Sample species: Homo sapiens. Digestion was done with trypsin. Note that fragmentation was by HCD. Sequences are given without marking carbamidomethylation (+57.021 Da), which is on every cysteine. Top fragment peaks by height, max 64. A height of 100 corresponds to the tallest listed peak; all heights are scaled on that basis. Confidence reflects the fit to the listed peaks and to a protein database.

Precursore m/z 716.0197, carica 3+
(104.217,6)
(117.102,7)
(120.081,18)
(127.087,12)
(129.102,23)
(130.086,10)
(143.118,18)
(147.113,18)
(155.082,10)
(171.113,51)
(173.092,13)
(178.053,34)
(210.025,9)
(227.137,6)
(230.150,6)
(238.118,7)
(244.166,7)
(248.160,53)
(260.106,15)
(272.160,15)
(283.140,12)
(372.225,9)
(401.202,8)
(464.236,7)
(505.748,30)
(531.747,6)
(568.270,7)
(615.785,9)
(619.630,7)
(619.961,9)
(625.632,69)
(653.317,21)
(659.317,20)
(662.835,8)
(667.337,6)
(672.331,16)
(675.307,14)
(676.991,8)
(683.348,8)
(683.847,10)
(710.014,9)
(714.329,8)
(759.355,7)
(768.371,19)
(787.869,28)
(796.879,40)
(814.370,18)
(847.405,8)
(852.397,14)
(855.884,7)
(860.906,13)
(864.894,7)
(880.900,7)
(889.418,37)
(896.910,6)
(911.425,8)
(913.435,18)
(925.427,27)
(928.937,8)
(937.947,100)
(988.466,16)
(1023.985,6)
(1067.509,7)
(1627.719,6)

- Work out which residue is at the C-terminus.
  Lysine, symbol K.

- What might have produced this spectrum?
  VATPGQGPDRPQEVSYTDTK (prob. 0.99)

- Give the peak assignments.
  127.09 -> int(PG-CO) | 129.10 -> y1-H2O | 130.09 -> y1-NH3 | 143.12 -> a2 | 147.11 -> y1 | 155.08 -> int(PG) | 171.11 -> b2 | 173.09 -> y3-H2O(2+) | 230.15 -> y2-H2O | 244.17 -> a3 | 248.16 -> y2 | 272.16 -> b3 | 283.14 -> int(PGQ) | 464.24 -> y4 | 625.63 -> y17(3+) | 653.32 -> y11-H2O(2+) | 659.32 -> y18(3+) | 710.01 -> prec-H2O(3+) | 714.33 -> y6 | 768.37 -> y13(2+) | 787.87 -> y14-H2O(2+) | 796.88 -> y14(2+) | 852.40 -> y15-NH3(2+) | 860.91 -> y15(2+) | 880.90 -> y16-NH3(2+) | 889.42 -> y16(2+) | 928.94 -> y17-H2O(2+) | 937.95 -> y17(2+) | 988.47 -> y18(2+) | 1023.99 -> y19(2+)